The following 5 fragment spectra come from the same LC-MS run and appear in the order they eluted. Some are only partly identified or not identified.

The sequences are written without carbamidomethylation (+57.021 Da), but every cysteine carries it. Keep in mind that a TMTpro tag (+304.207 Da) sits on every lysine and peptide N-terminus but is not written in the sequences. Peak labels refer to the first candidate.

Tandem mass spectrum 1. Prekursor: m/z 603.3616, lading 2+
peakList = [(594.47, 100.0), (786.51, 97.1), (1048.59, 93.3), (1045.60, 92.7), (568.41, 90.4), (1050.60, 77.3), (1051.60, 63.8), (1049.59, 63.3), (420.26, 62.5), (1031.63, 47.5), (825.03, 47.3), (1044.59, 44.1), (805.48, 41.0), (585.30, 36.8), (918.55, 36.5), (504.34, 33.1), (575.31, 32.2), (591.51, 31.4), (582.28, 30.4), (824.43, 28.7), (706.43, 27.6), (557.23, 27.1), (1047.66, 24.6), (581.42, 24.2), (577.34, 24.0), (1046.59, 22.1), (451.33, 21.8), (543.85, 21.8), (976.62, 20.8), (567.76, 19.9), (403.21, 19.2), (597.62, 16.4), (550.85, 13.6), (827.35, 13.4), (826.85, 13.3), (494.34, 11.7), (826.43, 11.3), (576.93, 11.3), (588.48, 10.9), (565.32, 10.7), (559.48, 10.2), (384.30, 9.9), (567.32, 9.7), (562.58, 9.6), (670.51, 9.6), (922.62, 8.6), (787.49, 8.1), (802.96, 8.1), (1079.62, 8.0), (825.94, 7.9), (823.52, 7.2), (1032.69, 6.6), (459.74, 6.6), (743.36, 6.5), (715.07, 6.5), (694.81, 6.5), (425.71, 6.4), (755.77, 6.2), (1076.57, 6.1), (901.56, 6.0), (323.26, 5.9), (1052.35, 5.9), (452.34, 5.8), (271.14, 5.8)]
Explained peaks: 271.14 = y(2)-NH3+; 384.30 = y(3)-NH3+; 420.26 = b(1)+; 594.47 = p-H2O++; 706.43 = b(4)+; 786.51 = y(7)+; 805.48 = b(5)+; 901.56 = b(6)-NH3+; 918.55 = b(6)+; 1031.63 = b(7)+; 1032.69 = b(7)+ isotope
Suggested sequence: DGTQVLLR, probability 80%

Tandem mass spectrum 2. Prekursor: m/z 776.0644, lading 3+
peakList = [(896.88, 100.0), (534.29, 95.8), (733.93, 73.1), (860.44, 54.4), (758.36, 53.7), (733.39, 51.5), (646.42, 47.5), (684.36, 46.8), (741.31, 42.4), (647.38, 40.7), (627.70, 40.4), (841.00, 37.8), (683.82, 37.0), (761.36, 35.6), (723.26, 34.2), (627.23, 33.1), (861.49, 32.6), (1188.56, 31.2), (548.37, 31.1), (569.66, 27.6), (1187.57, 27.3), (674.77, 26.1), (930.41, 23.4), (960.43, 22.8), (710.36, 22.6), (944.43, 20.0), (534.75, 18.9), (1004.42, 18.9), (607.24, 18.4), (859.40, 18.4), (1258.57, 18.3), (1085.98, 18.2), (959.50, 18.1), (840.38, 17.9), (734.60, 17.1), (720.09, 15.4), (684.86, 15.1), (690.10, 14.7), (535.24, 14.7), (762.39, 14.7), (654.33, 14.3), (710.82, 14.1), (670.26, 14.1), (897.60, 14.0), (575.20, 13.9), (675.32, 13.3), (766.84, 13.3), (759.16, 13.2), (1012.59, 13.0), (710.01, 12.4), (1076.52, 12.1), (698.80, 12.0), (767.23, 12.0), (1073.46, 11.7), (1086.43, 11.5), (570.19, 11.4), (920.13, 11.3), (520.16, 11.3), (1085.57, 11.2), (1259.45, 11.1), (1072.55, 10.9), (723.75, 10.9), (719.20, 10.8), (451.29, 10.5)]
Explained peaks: nothing assigned
Suggested sequence: none found

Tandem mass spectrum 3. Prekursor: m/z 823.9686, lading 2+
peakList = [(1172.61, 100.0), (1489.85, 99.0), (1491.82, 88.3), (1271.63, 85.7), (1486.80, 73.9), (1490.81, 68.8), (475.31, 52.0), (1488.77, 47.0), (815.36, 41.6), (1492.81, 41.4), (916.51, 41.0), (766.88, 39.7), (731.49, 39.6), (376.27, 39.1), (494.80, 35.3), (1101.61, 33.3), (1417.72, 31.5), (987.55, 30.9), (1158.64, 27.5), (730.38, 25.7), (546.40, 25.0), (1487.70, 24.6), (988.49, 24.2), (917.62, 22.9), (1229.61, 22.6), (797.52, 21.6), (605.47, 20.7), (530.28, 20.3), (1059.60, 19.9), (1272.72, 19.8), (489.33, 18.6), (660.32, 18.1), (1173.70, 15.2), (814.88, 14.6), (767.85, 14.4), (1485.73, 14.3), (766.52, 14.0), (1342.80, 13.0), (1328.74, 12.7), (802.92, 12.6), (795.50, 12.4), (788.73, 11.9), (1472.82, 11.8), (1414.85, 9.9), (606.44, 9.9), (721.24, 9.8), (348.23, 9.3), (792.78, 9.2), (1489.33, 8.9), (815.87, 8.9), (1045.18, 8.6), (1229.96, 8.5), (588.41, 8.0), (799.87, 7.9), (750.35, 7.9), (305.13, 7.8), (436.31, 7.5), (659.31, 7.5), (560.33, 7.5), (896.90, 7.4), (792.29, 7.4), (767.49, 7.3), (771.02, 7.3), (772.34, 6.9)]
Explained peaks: 348.23 = a(1)+; 376.27 = b(1)+; 475.31 = b(2)+; 489.33 = y(5)+; 546.40 = b(3)+; 588.41 = y(6)+; 659.31 = y(7)+; 660.32 = b(4)+; 730.38 = y(8)+; 731.49 = b(5)+; 815.36 = p-H2O++; 916.51 = y(9)+; 987.55 = y(10)+; 1059.60 = b(8)+; 1101.61 = y(11)+; 1158.64 = b(9)+; 1172.61 = y(12)+; 1173.70 = y(12)+ isotope; 1229.61 = b(10)+; 1271.63 = y(13)+; 1272.72 = y(13)+ isotope; 1328.74 = b(11)+; 1472.82 = b(13)+
Suggested sequence: AVANAWAAVAVGSR, probability 90%
Mass error: +0.1 ppm

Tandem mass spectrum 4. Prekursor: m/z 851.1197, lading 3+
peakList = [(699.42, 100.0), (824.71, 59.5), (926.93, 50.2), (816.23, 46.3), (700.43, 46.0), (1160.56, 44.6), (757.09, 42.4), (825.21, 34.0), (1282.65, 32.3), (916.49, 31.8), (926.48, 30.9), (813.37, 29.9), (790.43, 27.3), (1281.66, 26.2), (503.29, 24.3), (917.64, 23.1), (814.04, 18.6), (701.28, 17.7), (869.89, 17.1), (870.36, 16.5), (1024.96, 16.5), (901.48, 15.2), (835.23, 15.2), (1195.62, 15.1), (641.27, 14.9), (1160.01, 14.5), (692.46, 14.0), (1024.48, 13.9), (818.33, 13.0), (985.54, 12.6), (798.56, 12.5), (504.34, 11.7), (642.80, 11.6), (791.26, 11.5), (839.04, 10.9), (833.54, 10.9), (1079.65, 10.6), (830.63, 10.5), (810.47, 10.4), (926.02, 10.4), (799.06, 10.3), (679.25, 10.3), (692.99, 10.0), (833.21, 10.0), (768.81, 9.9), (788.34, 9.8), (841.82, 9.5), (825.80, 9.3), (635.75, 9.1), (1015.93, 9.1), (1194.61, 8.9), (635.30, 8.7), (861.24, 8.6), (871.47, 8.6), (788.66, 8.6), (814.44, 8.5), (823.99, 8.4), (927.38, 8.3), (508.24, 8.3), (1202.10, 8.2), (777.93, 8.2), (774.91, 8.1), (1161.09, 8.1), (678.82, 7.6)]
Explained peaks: nothing assigned
Suggested sequence: unidentified

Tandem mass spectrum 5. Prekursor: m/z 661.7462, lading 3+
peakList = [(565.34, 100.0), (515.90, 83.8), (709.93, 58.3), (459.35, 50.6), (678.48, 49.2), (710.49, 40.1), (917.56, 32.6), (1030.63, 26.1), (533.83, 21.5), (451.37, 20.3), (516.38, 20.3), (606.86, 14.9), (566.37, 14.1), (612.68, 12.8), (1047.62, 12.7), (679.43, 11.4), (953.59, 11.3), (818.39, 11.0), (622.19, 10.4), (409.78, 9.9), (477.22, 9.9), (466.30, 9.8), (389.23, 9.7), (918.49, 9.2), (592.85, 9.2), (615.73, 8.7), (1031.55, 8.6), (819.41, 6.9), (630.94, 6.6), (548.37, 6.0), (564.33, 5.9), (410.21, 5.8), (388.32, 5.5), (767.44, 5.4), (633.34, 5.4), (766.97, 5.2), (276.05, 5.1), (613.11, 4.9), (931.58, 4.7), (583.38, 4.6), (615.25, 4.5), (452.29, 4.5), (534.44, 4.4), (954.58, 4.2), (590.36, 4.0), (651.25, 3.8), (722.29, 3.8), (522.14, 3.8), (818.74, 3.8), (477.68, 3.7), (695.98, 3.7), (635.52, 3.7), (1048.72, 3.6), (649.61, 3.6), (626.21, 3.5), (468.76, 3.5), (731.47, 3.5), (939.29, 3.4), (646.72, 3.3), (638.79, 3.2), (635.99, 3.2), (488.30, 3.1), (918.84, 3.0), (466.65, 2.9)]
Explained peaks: nothing assigned
Suggested sequence: no reliable match

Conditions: Derived from Streptomyces formicae. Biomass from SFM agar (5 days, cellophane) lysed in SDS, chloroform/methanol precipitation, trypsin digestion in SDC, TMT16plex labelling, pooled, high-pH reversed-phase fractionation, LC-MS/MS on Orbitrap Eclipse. Sample conditions: material: whole-cell biomass; medium: SFM agar; time: 5 days growth. The protein sample was treated with trypsin for digestion. MS2 spectra: CID, acquired on Orbitrap Eclipse. Fragment m/z values are accurate only to about 0.5.